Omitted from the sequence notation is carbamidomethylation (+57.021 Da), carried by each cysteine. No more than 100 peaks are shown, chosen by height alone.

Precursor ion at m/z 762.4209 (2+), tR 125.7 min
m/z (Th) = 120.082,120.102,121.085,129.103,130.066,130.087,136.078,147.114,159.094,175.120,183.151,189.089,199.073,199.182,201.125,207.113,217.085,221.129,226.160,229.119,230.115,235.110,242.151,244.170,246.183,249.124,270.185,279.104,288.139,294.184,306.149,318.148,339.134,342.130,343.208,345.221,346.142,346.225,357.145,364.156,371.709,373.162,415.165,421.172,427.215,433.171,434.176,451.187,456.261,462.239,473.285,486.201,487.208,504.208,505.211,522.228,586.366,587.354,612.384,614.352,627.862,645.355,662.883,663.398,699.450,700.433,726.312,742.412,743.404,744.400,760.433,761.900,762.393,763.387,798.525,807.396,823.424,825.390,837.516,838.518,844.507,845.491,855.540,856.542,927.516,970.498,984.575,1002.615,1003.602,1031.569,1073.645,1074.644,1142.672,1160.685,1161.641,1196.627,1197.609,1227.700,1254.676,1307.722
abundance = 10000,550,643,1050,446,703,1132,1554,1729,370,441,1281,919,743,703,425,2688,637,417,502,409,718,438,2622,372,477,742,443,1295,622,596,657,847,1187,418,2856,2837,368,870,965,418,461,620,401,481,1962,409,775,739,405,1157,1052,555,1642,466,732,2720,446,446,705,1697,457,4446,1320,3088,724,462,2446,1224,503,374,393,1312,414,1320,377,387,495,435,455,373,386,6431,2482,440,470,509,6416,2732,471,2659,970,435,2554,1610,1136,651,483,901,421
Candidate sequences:
1) DTFSAFGVILQTPK, very high
Modified residues: none
Chemical formula: C71H110N16O21
Precursor error: +15.8 ppm
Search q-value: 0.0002
Protein match: Splicing factor 3B subunit 4 (SF3B4, Q15427)
Precursor neutral mass: 1522.827 Da
Peptide ends: one end was not made by the enzyme
Residues the ladder does not order: D1-T2
Assignments:
m/z 147.114: y1
m/z 244.170: y2
m/z 345.221: y3
m/z 473.285: y4
m/z 586.366: y5
m/z 699.450: y6
m/z 798.525: y7
m/z 855.540: y8
m/z 1002.615: y9
m/z 1073.645: y10
m/z 1160.685: y11
m/z 217.085: b2
m/z 364.156: b3
m/z 451.187: b4
m/z 522.228: b5
m/z 726.312: b7
m/z 825.390: b8
m/z 129.103: y1-H2O
m/z 130.087: y1-NH3
m/z 226.160: y2-H2O
m/z 838.518: y8-NH3
m/z 1142.672: y11-H2O
m/z 199.073: b2-H2O
m/z 346.142: b3-H2O
m/z 433.171: b4-H2O
m/z 504.208: b5-H2O
m/z 189.089: a2
m/z 230.115: internal-QT
m/z 235.110: internal-FS
m/z 242.151: internal-LQ
m/z 270.185: internal-GVI
m/z 288.139: internal-FSA-H2O
m/z 306.149: internal-FSA
m/z 120.082: imm. F
m/z 121.085: imm. F iso1
m/z 346.225: y3 iso1
m/z 434.176: b4-H2O iso1
m/z 505.211: b5-H2O iso1
m/z 856.542: y8 iso1
m/z 1074.644: y10 iso1

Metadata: Sample origin: Homo sapiens. Digestion was done with trypsin. Measured on Q Exactive (HCD).